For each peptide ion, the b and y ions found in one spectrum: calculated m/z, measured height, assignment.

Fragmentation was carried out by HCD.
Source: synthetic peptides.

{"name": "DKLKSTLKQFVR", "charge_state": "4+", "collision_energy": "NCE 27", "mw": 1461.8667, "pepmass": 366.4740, "peaks": [[175.12,0.380,"y1+"],[211.13,0.070,"y3++"],[243.16,0.050,"b4++"],[244.13,0.220,"b2+"],[274.19,0.450,"y2+"],[275.16,0.040,"y4++"],[286.67,0.090,"b5++"],[305.53,0.010,"b8+++"],[326.86,0.030,"y8+++"],[337.20,0.030,"b6++"],[339.21,0.430,"y5++"],[348.21,0.060,"b9+++"],[357.21,0.250,"b3+"],[369.56,0.040,"y9+++"],[393.74,0.050,"b7++"],[395.75,0.330,"y6++"],[397.24,0.010,"b10+++"],[407.26,0.290,"y10+++"],[421.26,1.000,"y3+"],[430.26,0.060,"b11+++"],[446.27,0.300,"y7++"],[449.95,0.120,"y11+++"],[457.79,0.070,"b8++"],[485.31,0.130,"b4+"],[489.79,0.590,"y8++"],[521.82,0.020,"b9++"],[549.31,0.600,"y4+"],[553.84,0.140,"y9++"],[610.38,0.010,"y10++"],[673.39,0.030,"b6+"],[677.41,0.220,"y5+"],[786.47,0.050,"b7+"],[790.49,0.050,"y6+"]]}

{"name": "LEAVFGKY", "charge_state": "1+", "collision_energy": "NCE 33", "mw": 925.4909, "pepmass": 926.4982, "peaks": [[243.13,0.520,"b2+"],[310.18,0.290,"y2+"],[314.17,1.000,"b3+"],[367.20,0.340,"y3+"],[413.24,0.280,"b4+"],[514.27,0.530,"y4+"],[560.31,0.070,"b5+"],[613.33,0.120,"y5+"],[617.33,0.030,"b6+"],[684.37,0.120,"y6+"],[745.42,0.050,"b7+"],[813.41,0.030,"y7+"]]}

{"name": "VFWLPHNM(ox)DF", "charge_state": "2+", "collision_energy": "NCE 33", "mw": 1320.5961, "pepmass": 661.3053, "peaks": [[166.09,0.080,"y1+"],[247.14,0.210,"b2+"],[281.11,0.020,"y2+"],[433.22,0.150,"b3+"],[542.19,0.090,"y4+"],[546.31,0.030,"b4+"],[679.25,0.230,"y5+"],[776.30,1.000,"y6+"],[889.39,0.190,"y7+"],[1075.47,0.130,"y8+"],[1222.54,0.020,"y9+"]]}

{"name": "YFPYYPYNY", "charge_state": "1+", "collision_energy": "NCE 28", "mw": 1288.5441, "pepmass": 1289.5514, "peaks": [[296.12,0.170,"y2+"],[311.14,0.080,"b2+"],[408.19,0.090,"b3+"],[459.19,0.060,"y3+"],[556.24,1.000,"y4+"],[571.26,0.130,"b4+"],[719.30,0.340,"y5+"],[734.32,0.150,"b5+"],[831.37,0.040,"b6+"],[979.42,0.320,"y7+"],[994.43,0.020,"b7+"],[1108.48,0.010,"b8+"],[1126.49,0.030,"y8+"]]}

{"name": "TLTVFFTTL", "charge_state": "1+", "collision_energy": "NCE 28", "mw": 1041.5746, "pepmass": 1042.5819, "peaks": [[215.14,0.532,"b2+"],[233.15,0.500,"y2+"],[316.19,1.000,"b3+"],[334.20,0.355,"y3+"],[415.26,0.726,"b4+"],[481.27,0.274,"y4+"],[562.32,0.629,"b5+"],[628.33,0.290,"y5+"],[709.39,0.306,"b6+"],[810.44,0.226,"b7+"]]}

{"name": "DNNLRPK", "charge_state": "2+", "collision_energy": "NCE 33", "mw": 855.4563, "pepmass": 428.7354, "peaks": [[147.11,0.460,"y1+"],[230.08,0.590,"b2+"],[244.17,0.600,"y2+"],[314.20,0.090,"y5++"],[344.12,0.150,"b3+"],[371.22,0.150,"y6++"],[400.27,0.560,"y3+"],[513.35,0.760,"y4+"],[613.31,0.230,"b5+"],[627.39,1.000,"y5+"]]}

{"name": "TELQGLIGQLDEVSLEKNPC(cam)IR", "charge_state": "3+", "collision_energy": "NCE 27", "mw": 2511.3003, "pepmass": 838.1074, "peaks": [[175.12,0.010,"y1+"],[231.10,0.320,"b2+"],[344.18,0.120,"b3+"],[472.24,0.060,"b4+"],[529.26,0.040,"b5+"],[545.29,0.050,"y4+"],[642.35,0.080,"b6+"],[659.33,0.040,"y5+"],[672.85,0.030,"y11++"],[730.36,0.040,"y12++"],[755.43,0.070,"b7+"],[786.91,0.080,"y13++"],[787.42,0.060,"y6+"],[850.94,0.100,"y14++"],[879.45,1.000,"y15++"],[916.47,0.030,"y7+"],[935.99,0.780,"y16++"],[992.53,0.190,"y17++"],[1021.04,0.960,"y18++"],[1029.55,0.030,"y8+"],[1085.07,0.290,"y19++"],[1116.58,0.060,"y9+"],[1141.61,0.180,"y20++"],[1344.69,0.010,"y11+"]]}

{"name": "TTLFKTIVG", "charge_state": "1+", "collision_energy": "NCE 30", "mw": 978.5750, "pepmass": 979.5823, "peaks": [[203.10,0.143,"b2+"],[316.19,0.619,"b3+"],[463.26,0.500,"b4+"],[517.33,0.310,"y5+"],[591.35,0.369,"b5+"],[664.40,0.179,"y6+"],[692.40,1.000,"b6+"],[805.48,0.643,"b7+"],[904.55,0.464,"b8+"]]}

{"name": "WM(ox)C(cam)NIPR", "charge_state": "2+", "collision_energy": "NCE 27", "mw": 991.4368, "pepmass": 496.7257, "peaks": [[175.12,0.060,"y1+"],[272.17,0.590,"y2+"],[330.17,0.010,"y5++"],[334.12,0.200,"b2+"],[385.26,0.080,"y3+"],[403.69,0.100,"y6++"],[494.15,0.030,"b3+"],[499.30,0.220,"y4+"],[608.20,0.030,"b4+"],[659.33,1.000,"y5+"],[721.28,0.040,"b5+"],[806.36,0.480,"y6+"]]}